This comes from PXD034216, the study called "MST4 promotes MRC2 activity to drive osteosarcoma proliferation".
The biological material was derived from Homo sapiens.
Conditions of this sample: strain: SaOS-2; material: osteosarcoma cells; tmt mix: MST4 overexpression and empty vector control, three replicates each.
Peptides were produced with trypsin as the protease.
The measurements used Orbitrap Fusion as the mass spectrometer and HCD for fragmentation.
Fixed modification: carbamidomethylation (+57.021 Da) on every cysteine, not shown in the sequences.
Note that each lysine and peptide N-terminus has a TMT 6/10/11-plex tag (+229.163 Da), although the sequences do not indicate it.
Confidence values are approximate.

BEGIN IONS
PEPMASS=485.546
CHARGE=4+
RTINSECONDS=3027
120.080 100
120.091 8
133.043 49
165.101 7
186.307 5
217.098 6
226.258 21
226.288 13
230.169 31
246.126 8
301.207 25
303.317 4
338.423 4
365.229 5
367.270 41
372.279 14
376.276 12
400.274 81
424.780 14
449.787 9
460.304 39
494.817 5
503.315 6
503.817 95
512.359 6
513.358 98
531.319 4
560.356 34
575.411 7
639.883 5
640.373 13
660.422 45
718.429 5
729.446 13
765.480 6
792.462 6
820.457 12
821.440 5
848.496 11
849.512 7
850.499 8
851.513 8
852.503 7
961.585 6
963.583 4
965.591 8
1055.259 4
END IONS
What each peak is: [(376.28, "y1 +K"), (367.27, "y2(2+) +K"), (424.78, "y3(2+) +D"), (460.30, "y4(2+) +A"), (503.82, "y5(2+) +S"), (560.36, "y6(2+) +L"), (640.37, "y7(2+) +C"), (301.21, "b1 +A"), (400.27, "b2 +V"), (513.36, "b3 +I"), (660.42, "b4 +F"), (820.46, "b5 +C"), (494.82, "y5-18(2+)"), (372.28, "a2"), (792.46, "a5"), (120.08, "immonium F"), (133.04, "immonium C(cam)"), (230.17, "cleaved tag")]
ID: AVIFCLSADKK
Match confidence: secure
Calculated monoisotopic mass: 1938.1581 Da; Bonds covered: 10 of 10; Species: Homo sapiens; Neutral mass: 1938.155 Da; Residues whose order the peaks leave open: none